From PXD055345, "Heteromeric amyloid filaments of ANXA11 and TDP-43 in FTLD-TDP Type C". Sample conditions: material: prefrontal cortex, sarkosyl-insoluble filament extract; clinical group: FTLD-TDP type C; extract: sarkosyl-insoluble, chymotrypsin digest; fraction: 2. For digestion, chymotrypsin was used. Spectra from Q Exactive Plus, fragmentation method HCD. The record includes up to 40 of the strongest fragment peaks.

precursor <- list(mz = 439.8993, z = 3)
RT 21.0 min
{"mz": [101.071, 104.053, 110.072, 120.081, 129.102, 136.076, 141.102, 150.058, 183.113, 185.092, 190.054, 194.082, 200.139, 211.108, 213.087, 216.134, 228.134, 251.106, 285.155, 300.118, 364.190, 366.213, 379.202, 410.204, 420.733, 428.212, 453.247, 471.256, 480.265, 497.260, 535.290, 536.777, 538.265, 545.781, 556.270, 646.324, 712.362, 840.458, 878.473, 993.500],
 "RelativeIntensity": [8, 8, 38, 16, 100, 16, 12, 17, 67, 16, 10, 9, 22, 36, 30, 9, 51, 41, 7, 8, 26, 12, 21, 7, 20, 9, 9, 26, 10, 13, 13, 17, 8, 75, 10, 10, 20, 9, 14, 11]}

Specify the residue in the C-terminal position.
M, methionine.

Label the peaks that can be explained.
m/z 150.058: y1
m/z 251.106: y2
m/z 379.202: y3
m/z 535.290: y5
m/z 878.473: y8
m/z 993.500: y9
m/z 497.260: y9²⁺
m/z 545.781: y10²⁺
m/z 364.190: y10³⁺
m/z 228.134: b2
m/z 646.324: y6-NH3
m/z 536.777: y10-H2O²⁺
m/z 211.108: b2-NH3
m/z 200.139: a2
m/z 185.092: int(PD-CO)
m/z 213.087: int(PD)
m/z 216.134: int(SK)
m/z 285.155: int(QGV)
m/z 300.118: int(PDS)
m/z 428.212: int(PDSK)
m/z 556.270: int(PDSKQ)
m/z 101.071: immonium Q
m/z 104.053: immonium M

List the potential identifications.
LNPDSKQGVKTM (prob. 99%)